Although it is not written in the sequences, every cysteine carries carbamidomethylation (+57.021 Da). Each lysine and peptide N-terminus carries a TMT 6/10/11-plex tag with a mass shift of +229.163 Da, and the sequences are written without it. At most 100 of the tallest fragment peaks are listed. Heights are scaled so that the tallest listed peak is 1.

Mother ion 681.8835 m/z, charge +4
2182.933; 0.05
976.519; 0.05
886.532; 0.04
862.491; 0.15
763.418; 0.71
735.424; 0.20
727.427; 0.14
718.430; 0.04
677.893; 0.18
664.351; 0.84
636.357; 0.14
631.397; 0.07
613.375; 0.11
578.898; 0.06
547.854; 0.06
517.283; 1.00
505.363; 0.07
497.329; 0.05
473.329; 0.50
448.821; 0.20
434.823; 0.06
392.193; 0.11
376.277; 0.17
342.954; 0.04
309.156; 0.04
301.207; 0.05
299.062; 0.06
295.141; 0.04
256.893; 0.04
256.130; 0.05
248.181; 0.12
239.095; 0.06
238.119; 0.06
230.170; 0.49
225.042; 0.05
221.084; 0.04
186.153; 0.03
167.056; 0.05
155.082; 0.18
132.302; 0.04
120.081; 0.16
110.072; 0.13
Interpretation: ATDFVVPGPGTVEMTYKPK
Confidence: 0.99
Next best: none
Modifications: only the fixed ones
Formula: C117[13C]12H205N24[15N]3O34S
Matched intensity: 79%
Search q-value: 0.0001
Source protein: Isocitrate dehydrogenase [NADP] (idh1, Q802Y2)
Protein positions: 155-173
Measured neutral mass: 2723.505 Da
Order not fixed by the main ion series: T2-D3, P7-T11, Y16-K17
Peak identities: y_1 376.277, y_2 473.329, y_4++ 497.329, y_5++ 547.854, y_6++ 613.375, y_7++ 677.893, y_8++ 727.427, b_1 301.207, b_3 517.283, b_4 664.351, b_5 763.418, b_6 862.491, y_8-H2O++ 718.430, a_4 636.357, a_5 735.424, PG internal 155.082, PGT-H2O internal 238.119, PGT internal 256.130, PGPG internal 309.156, immonium F 120.081, cleaved tag 230.170

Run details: The biological source of the sample is Danio rerio. Zebrafish were exposed for 21 days to the aromatase inhibitor fadrozole at 0, 0.1, 1 and 10 µg/L in a fish short-term reproduction assay to link aromatase inhibition with reproductive effects. Liver and gonad proteomes of each sex were quantified by TMT-6plex, with the dose groups and replicates pooled into one multiplexed run per tissue. Sample conditions: material: liver; time: 21 days exposure. The protease here was trypsin. The instrument was Q Exactive.